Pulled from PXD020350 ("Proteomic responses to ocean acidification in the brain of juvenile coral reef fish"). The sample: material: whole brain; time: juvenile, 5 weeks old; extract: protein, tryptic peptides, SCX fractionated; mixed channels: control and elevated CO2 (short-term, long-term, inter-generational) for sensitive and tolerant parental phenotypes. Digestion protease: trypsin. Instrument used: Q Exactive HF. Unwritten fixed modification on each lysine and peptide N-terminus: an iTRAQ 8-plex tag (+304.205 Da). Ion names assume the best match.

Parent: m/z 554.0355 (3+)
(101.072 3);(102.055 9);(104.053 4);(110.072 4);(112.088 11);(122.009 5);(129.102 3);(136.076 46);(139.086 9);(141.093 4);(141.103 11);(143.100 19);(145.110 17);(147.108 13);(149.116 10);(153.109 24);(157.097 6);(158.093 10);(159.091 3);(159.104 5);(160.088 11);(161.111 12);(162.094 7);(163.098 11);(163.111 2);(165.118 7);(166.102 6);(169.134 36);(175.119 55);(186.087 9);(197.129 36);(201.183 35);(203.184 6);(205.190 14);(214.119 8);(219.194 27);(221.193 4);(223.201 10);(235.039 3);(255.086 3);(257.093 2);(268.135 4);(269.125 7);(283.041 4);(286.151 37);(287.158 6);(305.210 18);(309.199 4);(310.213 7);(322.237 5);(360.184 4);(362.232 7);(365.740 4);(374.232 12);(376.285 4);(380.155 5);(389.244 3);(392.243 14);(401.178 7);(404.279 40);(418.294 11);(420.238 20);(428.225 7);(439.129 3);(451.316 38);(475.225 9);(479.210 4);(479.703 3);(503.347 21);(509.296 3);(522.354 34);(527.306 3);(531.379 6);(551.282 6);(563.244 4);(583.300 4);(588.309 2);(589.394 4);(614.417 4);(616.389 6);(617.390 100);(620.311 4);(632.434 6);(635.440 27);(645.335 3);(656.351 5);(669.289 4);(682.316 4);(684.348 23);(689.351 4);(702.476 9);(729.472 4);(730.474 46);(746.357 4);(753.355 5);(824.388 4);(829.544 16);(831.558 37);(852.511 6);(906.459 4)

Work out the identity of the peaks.
451.316 = y1 +K, 522.354 = y2 +A, 635.440 = y3 +I, 831.558 = y5 +PV, 404.279 = b1 +V, 503.347 = b2 +V, 617.390 = b3 +N, 730.474 = b4 +I, 829.544 = b5 +V, 376.285 = a1, 589.394 = a3, 702.476 = a4, 310.213 = int. IVP, 305.210 = whole tag

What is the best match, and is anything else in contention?
- VVNIVPVIAK | confident

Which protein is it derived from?
Septin 9a (A0A3Q1HWY8), residues 482 to 491 (other genes whose proteins hold it: 7).